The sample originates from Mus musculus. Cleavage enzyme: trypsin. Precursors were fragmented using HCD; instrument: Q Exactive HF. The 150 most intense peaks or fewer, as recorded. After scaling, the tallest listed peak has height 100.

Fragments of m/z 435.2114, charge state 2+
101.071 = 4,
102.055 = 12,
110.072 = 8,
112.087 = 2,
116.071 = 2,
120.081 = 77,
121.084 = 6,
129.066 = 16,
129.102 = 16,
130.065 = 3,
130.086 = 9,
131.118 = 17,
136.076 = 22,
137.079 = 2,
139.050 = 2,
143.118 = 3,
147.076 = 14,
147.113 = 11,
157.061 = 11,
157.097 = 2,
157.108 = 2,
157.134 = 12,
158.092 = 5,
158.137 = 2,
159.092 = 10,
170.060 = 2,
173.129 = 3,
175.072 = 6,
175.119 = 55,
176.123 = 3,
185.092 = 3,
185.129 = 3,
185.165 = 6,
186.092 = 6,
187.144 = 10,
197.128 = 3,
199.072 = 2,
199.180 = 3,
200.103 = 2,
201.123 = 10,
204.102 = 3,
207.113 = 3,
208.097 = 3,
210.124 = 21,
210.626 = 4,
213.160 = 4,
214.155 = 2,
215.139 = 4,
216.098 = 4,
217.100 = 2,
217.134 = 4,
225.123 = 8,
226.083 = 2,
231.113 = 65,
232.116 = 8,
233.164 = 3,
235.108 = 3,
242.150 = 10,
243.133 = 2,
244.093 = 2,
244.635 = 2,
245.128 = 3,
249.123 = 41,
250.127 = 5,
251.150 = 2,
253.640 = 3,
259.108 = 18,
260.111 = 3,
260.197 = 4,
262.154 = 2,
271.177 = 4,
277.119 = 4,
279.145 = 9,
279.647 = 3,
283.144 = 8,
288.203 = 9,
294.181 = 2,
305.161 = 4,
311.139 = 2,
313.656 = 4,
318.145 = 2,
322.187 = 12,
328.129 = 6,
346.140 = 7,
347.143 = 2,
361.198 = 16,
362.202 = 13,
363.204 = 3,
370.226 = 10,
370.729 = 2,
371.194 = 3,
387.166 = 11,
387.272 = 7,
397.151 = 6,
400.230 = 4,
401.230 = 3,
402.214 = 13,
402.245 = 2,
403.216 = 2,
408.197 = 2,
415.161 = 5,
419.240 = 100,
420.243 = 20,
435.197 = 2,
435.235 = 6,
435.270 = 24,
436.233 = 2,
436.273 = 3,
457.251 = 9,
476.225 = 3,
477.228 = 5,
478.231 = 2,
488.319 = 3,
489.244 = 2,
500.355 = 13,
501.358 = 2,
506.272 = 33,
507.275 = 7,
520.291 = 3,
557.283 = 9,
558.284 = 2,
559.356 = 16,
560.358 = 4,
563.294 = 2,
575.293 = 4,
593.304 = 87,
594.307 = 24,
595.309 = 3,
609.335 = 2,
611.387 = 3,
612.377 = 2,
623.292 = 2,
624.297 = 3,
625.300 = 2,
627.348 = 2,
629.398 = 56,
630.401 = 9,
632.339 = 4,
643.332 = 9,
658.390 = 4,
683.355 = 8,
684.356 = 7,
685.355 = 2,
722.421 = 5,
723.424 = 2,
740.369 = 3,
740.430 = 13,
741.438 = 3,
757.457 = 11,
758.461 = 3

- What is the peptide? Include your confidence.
  EFSSPFR (99%)

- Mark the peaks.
  102.055  a1
112.087  immonium R-NH3
120.081  immonium F
121.084  immonium F isotope
147.076  SS-CO internal
157.061  SS-H2O internal
157.097  SP-CO internal
157.108  y1-H2O
158.092  y1-NH3
175.072  SS internal
175.119  y1
176.123  y1 isotope
185.092  SP internal
207.113  FS-CO internal
235.108  FS internal
244.635  y4-H2O^2+
245.128  y4-NH3^2+
249.123  a2
250.127  a2 isotope
253.640  y4^2+
259.108  b2-H2O
260.111  b2-H2O isotope
277.119  b2
305.161  y2-NH3
322.187  y2
346.140  b3-H2O
347.143  b3-H2O isotope
401.230  y3-H2O
402.214  y3-NH3
403.216  y3-NH3 isotope
419.240  y3
420.243  y3 isotope
489.244  y4-NH3
506.272  y4
507.275  y4 isotope
575.293  y5-H2O
593.304  y5
594.307  y5 isotope
595.309  y5 2nd isotope
740.369  y6

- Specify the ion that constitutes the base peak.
  The peak at m/z 419.240 is the ion y3, which here means the last 3 residues (PFR), charge 1+.

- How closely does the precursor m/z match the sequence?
  Expected m/z 435.2112; deviation +0.4 ppm.